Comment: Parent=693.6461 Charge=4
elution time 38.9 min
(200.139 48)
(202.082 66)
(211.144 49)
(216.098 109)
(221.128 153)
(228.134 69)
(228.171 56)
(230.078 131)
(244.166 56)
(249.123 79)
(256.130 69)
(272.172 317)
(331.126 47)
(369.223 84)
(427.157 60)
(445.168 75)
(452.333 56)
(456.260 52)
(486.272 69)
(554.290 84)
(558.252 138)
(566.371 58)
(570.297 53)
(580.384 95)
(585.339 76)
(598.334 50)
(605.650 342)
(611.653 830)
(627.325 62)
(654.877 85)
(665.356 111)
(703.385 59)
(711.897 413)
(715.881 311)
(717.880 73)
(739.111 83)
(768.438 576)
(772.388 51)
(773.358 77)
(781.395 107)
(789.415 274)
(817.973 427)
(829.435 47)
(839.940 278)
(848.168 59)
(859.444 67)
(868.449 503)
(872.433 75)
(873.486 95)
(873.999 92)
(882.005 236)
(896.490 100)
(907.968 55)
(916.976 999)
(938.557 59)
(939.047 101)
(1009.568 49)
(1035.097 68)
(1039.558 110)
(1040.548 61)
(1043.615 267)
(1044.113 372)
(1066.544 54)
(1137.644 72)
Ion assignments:
- 202.082: a2
- 230.078: b2
- 272.172: y2
- 331.126: b3
- 369.223: y3
- 427.157: b4-H2O
- 445.168: b4
- 456.260: y4
- 558.252: b5
- 570.297: y5
- 598.334: y11²⁺
- 627.325: y6
- 654.877: y12²⁺
- 703.385: y13-NH3²⁺
- 711.897: y13²⁺
- 768.438: y14²⁺
- 817.973: y15²⁺
- 848.168: y23³⁺
- 873.486: y16-NH3²⁺
- 882.005: y16²⁺
- 896.490: b8
- 938.557: y17²⁺
- 1009.568: b9
- 1035.097: y19-NH3²⁺
- 1039.558: y10
- 1043.615: y19²⁺
- 1044.113: y19²⁺ isotope
- 1137.644: b10
Leading candidate: [Carbamidomethyl]-GDTNIKPILQVINIRPITTGNSPPR
Estimated probability: 0.60
Also possible: GD[Carbamidomethyl]TNIKPILQVINIRPITTGNSPPR (confidence 0.10)
The doubt is over which residue is modified.
Measured neutral mass: 2770.555 Da

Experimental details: This sample is of Homo sapiens origin. The sample: strain: HepG2; material: cells; genotype: overexpression of Flag/SBP-tagged PHF2; extract: anti-Flag affinity pull-down; treatment: bait: Flag/SBP-PHF2. Peptides were produced with trypsin as the protease. Instrument = Q Exactive; fragmentation = HCD.